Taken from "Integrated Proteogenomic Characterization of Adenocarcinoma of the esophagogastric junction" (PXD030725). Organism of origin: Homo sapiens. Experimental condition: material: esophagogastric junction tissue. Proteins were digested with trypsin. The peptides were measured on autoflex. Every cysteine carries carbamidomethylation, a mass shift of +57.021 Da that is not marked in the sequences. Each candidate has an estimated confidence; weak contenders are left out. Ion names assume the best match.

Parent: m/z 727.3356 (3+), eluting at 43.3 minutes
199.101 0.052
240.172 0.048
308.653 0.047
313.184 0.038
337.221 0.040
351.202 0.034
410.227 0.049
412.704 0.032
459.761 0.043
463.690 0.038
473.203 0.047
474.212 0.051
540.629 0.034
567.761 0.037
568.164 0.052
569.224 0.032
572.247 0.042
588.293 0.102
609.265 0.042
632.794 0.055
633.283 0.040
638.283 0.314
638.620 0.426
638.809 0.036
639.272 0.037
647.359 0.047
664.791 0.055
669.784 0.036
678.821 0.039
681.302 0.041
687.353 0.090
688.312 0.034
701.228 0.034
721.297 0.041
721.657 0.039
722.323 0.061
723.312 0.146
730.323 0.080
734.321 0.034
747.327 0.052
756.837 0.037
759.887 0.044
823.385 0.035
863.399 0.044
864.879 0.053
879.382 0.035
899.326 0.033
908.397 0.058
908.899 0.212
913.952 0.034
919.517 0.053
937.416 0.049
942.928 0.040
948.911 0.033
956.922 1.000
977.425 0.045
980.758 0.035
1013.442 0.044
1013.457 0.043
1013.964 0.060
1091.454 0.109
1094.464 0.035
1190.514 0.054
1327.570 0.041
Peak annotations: a3 = 240.17, y4 = 588.29, y16 3+ = 638.28, y16 3+ 13C = 638.62, y5 = 687.35, y11-NH3 2+ = 721.30, p-NH3 3+ = 721.66, b14 2+ = 747.33, y14 2+ = 864.88, y15 2+ = 908.40, y16 2+ = 956.92, y17 2+ = 1013.46, y17 2+ 13C = 1013.96, y8 = 1091.45, y9 = 1190.51, y10 = 1327.57
Proposed sequence: GPLPSNGVMHVDECVEFHR
Conf.: secure
Intensity explained: 53%
Source protein: Cytoplasmic FMR1-interacting protein 1 (CYFIP1, Q7L576)
Organism: Homo sapiens
Observed mass: 2178.985 Da
Stretches of unproven order: G1-P2, N6-M9, D12-C14, E16-R19